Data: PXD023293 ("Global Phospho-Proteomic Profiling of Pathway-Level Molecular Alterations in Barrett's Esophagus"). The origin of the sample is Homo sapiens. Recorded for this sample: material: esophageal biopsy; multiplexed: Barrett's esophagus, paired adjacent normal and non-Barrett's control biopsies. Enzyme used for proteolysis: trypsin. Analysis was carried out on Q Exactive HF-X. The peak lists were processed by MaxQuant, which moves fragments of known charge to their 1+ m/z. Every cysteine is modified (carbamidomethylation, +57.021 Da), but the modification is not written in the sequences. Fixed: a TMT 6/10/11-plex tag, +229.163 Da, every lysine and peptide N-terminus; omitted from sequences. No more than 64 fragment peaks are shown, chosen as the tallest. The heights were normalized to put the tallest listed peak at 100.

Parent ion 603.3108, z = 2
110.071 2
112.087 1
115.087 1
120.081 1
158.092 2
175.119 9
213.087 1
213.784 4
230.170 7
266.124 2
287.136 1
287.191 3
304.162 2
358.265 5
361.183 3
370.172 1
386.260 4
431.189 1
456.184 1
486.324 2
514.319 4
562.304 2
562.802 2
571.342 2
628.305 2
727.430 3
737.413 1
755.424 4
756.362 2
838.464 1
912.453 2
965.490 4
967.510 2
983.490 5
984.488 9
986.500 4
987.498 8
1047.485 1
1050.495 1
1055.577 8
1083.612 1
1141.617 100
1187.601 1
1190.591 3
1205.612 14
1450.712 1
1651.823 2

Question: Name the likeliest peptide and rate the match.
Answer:
#1 GVQGPSM(ox)ER | 0.99

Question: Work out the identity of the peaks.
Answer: 175.119 is y1+; 304.162 is y2+; 287.191 is b1+; 386.260 is b2+; 514.319 is b3+; 571.342 is b4+; 755.424 is b6+; 158.092 is y1-NH3+; 287.136 is y2-NH3+; 628.305 is y6-CH4SO+; 756.362 is y7-CH4SO+; 737.413 is b6-H2O+; 838.464 is b7-CH4SO+; 967.510 is b8-CH4SO+; 358.265 is a2+; 486.324 is a3+; 727.430 is a6+; 1205.612 is parent+; 112.087 is imm. R-NH3; 230.170 is cleaved tag

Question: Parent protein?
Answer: Isoform 2 of Kunitz-type protease inhibitor 1 (SPINT1, O43278-2), residues 302 to 310.

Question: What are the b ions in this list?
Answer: b1, b2, b3, b4 and b6.